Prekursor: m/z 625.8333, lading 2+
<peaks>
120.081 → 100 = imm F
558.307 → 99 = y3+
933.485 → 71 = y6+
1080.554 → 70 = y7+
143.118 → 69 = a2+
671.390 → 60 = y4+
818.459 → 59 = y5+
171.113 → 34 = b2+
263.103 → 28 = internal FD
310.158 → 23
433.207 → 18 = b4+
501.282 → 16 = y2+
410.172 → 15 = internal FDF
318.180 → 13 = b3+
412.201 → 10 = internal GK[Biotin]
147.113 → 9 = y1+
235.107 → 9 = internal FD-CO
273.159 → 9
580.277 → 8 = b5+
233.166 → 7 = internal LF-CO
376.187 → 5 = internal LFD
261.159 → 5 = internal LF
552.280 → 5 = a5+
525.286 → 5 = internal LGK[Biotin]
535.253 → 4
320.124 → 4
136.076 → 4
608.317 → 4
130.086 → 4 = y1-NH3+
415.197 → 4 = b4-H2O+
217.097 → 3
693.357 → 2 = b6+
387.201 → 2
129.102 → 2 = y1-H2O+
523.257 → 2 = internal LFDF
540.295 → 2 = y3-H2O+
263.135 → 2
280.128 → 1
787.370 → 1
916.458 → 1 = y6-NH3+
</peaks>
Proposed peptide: GLFDFLGK[Biotin]K
ID confidence: 0.90
Runners-up: none found
Mods: biotinylation on K8
Mass error: -0.7 ppm
Intensity explained: 93%
Backbone bonds with an ion: 7 of 8

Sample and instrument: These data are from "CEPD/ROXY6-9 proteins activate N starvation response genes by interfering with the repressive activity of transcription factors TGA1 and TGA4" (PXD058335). Organism: Arabidopsis thaliana. Sample conditions: strain: Col-0; material: root; treatment: biotin 150 µM, 1 h; extract: streptavidin pull-down of biotinylated proteins. Protease for the digest: trypsin. The instrument was Q Exactive HF. Where isotope peaks gave a fragment's charge, it was converted to its singly charged m/z.